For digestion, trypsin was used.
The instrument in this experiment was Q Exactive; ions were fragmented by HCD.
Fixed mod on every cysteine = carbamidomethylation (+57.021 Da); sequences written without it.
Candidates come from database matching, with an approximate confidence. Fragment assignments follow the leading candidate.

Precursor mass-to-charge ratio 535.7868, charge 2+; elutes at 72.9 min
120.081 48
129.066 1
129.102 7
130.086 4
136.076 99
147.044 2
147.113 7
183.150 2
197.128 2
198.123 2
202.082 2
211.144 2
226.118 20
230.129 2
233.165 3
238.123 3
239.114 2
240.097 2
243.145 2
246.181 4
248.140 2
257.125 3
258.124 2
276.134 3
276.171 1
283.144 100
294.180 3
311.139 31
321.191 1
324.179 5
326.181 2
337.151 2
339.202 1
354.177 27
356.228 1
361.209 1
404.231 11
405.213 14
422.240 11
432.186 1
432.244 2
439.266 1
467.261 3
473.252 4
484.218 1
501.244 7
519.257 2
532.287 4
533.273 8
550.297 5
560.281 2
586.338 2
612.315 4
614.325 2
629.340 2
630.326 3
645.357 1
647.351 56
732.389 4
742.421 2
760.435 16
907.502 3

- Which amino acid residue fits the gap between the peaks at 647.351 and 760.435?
  gap=113.084; residue=leucine or isoleucine (L/I); residue mass=113.084

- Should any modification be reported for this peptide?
  No, there is none to report.

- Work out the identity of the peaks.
  147.113 [y1 +K]; 294.180 [y2 +F]; 422.240 [y3 +Q]; 550.297 [y4 +Q]; 647.351 [y5 +P]; 324.179 [y5 2+]; 760.435 [y6 +L]; 907.502 [y7 +F]; 311.139 [b2 +YF]; 129.102 [y1-H2O]; 130.086 [y1-NH3]; 276.171 [y2-H2O]; 404.231 [y3-H2O]; 405.213 [y3-NH3]; 532.287 [y4-H2O]; 533.273 [y4-NH3]; 630.326 [y5-NH3]; 283.144 [a2]; 183.150 [internal LP-CO]; 198.123 [internal PQ-CO]; 211.144 [internal LP]; 226.118 [internal PQ]; 248.140 [internal QF-CO]; 257.125 [internal QQ]; 276.134 [internal QF]; 339.202 [internal LPQ]; 354.177 [internal PQQ]; 467.261 [internal LPQQ]; 501.244 [internal PQQF]; 120.081 [Imm-F]; 136.076 [Imm-Y]

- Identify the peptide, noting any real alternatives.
  YFLPQQFK
ID confidence: 99%
Not ruled out: n/a

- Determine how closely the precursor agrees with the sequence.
  Since the calculated m/z is 535.7871, the error works out to -0.6 ppm.